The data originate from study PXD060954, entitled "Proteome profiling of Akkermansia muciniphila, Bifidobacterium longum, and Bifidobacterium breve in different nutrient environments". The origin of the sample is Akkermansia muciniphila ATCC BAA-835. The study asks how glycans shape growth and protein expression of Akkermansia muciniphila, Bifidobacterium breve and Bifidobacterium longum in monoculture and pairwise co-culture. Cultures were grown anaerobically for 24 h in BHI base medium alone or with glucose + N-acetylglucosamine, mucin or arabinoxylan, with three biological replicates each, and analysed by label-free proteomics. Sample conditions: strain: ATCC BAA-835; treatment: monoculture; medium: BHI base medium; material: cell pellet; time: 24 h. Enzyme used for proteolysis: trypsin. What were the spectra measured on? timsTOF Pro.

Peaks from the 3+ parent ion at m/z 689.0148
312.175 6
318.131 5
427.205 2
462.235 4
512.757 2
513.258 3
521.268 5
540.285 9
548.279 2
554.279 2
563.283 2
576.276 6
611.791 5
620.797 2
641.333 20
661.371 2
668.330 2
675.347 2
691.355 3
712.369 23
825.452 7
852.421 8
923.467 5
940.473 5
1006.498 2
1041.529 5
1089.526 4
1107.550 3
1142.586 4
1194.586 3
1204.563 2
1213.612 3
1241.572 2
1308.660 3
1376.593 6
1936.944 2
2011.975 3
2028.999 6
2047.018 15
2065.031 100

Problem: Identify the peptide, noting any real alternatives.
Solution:
1) KADGGFLYATTDLATLDHR: 0.99

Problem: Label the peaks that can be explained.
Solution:
m/z 312.175: y(2)
m/z 318.131: int TTD
m/z 427.205: y(3)
m/z 462.235: b(9)++
m/z 512.757: b(10)++
m/z 513.258: b(10)++ isotope
m/z 521.268: y(9)++
m/z 540.285: y(4)
m/z 548.279: a(6)
m/z 554.279: b(11)-H2O++
m/z 563.283: b(11)++
m/z 576.276: b(6)
m/z 611.791: b(12)-H2O++
m/z 620.797: b(12)++
m/z 641.333: y(5)
m/z 668.330: b(13)-H2O++
m/z 712.369: y(6)
m/z 825.452: y(7)
m/z 852.421: b(8)
m/z 923.467: b(9)
m/z 940.473: y(8)
m/z 1006.498: b(10)-H2O
m/z 1041.529: y(9)
m/z 1107.550: b(11)-H2O
m/z 1142.586: y(10)
m/z 1213.612: y(11)
m/z 1936.944: y(18)
m/z 2065.031: precursor